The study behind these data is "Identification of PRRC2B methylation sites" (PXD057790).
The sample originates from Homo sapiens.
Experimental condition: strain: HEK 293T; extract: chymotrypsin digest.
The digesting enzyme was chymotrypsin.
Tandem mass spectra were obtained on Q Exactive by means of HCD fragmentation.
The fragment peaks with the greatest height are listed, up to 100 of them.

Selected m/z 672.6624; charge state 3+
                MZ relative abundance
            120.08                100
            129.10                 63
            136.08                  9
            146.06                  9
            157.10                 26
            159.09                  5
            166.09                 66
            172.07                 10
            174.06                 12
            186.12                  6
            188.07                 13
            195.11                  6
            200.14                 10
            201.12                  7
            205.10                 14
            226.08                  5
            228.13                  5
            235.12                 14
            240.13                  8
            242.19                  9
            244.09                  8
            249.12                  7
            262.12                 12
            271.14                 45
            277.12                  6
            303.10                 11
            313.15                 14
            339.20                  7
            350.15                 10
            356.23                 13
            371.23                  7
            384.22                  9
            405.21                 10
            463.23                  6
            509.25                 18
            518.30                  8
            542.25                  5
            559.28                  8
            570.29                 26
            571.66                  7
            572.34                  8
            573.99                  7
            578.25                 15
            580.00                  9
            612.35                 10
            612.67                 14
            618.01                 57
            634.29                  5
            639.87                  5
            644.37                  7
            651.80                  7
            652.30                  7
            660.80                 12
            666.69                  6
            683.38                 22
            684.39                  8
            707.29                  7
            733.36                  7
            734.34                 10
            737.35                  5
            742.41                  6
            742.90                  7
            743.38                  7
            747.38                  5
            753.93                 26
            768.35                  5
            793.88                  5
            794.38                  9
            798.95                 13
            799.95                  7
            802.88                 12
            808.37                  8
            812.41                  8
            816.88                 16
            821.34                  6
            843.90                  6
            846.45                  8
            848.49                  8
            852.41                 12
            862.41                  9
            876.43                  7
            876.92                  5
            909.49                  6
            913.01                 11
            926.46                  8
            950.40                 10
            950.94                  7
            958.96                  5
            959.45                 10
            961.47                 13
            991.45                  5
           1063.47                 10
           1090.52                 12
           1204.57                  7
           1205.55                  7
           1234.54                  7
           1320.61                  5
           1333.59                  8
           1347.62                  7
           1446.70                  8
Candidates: {"VGNLPHDIDENELKEFF": "99%"}
Monoisotopic mass: 2014.9636 Da
Share of listed intensity explained: 54%
Bonds covered: 14 of 16
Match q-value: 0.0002
Protein's organism: Homo sapiens
Precursor neutral mass: 2014.965 Da
Order not shown by the fragments: H6-D7, K14-E15
Annotated peaks: Imm-F (120.08); a(2) (129.10); b(2) (157.10); y(1) (166.09); GN internal (172.07); NL-28 internal (200.14); EN-18 internal (226.08); NL internal (228.13); PH internal (235.12); LK internal (242.19); EN internal (244.09); EF-28 internal (249.12); b(3) (271.14); EF internal (277.12); y(2) (313.15); PHD internal (350.15); a(4) (356.23); ELK internal (371.23); b(4) (384.22); KEF internal (405.21); LPHD internal (463.23); LKEF internal (518.30); y(4) (570.29); PHDID internal (578.25); y(5) (683.38); PHDIDE internal (707.29); b(7) (733.36); y(12)^2 (768.35); y(13)-17^2 (808.37); y(6) (812.41); y(13)^2 (816.88); b(15)-17^2 (843.90); b(8) (846.45); b(15)^2 (852.41); y(7) (926.46); y(16)^2 (958.96); b(9) (961.47); b(10) (1090.52); b(11) (1204.57); b(12) (1333.59); b(13) (1446.70)